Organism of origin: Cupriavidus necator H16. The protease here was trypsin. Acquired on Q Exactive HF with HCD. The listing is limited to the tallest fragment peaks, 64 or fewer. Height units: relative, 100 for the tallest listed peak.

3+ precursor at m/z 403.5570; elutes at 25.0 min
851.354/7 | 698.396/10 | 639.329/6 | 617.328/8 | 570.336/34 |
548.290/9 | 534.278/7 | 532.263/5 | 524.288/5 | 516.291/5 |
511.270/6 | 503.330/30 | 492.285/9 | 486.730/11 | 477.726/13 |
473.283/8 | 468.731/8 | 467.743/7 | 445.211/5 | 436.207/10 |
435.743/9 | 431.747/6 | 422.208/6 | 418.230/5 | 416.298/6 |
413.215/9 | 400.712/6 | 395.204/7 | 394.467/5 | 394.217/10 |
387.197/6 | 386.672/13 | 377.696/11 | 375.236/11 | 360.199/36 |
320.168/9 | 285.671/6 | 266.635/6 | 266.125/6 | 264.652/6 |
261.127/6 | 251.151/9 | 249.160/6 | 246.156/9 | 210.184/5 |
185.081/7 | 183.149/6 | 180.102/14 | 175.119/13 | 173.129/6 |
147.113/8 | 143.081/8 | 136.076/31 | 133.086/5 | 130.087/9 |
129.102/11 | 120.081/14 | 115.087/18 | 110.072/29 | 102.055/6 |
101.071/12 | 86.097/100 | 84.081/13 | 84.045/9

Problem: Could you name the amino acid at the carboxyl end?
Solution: The residue is arginine (R).

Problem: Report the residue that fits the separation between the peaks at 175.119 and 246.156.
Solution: Between the peaks lies a gap of 71.037, matching alanine (A), for which the residue mass is 71.037.

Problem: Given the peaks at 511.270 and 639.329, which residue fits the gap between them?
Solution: Taking the difference yields 128.059, in agreement with glutamine (Q), residue mass 128.059.

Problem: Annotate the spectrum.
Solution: 175.119 [y1 +R], 246.156 [y2 +A], 360.199 [y4 +GG], 473.283 [y5 +L], 570.336 [y6 +P], 285.671 [y6++], 698.396 [y7 +Q], 418.230 [y8++ +H], 548.290 [y10++ +M(ox)I], 261.127 [b2 +IM(ox)], 511.270 [b4 +IH], 639.329 [b5 +Q], 320.168 [b5++], 516.291 [y10-CH4SO++], 84.045 [Q-NH3 immonium], 86.097 [L/I immonium], 101.071 [Q immonium], 110.072 [H immonium]

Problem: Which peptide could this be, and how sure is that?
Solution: IM(ox)IHQPLGGAR 0.99